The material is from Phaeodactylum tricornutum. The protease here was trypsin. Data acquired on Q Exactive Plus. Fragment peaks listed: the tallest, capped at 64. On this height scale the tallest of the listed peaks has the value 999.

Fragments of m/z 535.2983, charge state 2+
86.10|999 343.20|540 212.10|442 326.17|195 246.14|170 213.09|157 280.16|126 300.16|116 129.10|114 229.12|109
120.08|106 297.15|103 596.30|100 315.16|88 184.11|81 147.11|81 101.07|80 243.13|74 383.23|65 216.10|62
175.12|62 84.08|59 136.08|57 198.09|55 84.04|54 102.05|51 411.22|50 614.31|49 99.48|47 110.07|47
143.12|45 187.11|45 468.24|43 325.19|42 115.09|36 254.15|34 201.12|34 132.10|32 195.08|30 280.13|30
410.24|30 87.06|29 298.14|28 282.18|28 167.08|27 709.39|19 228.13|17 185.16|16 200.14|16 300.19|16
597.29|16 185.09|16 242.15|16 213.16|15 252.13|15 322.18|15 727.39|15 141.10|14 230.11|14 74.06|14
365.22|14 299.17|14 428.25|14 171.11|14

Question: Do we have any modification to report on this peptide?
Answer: No, none.

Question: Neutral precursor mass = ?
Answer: The expression (m/z − 1.00728) × 2 evaluates to 1068.582 Da.

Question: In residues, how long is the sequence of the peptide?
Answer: Residue count: 10.

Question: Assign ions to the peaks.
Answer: y1 +L (132.10), y2 +N (246.14), y3 +P (343.20), b2 +QS (216.10), b3 +V (315.16), b6 +LEG (614.31), b7 +I (727.39), y2-H2O (228.13), y2-NH3 (229.12), y3-H2O (325.19), y3-NH3 (326.17), b2-H2O (198.09), b3-H2O (297.15), b3-NH3 (298.14), b4-H2O (410.24), b4-NH3 (411.22), b6-H2O (596.30), b6-NH3 (597.29), b7-H2O (709.39), a1 (101.07), int GI-CO (143.12), int GI (171.11), int PN-CO (184.11), int VL-CO (185.16), int SV (187.11), int PN (212.10), int VL (213.16), int LE (243.13), int SVL-H2O (282.18), int LEG (300.16), int SVL (300.19), imm E-H2O (84.04), imm L/I (86.10), imm N (87.06), imm E (102.05)

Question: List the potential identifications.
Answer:
* QSVLEGIPNL | firm

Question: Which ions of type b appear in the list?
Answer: b2, b3, b6 and b7.

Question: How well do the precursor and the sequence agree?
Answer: Using the theoretical m/z of 535.2980, one obtains an error of +0.5 ppm.

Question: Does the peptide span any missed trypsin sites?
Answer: The peptide contains none.

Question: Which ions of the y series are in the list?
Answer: y1, y2 and y3.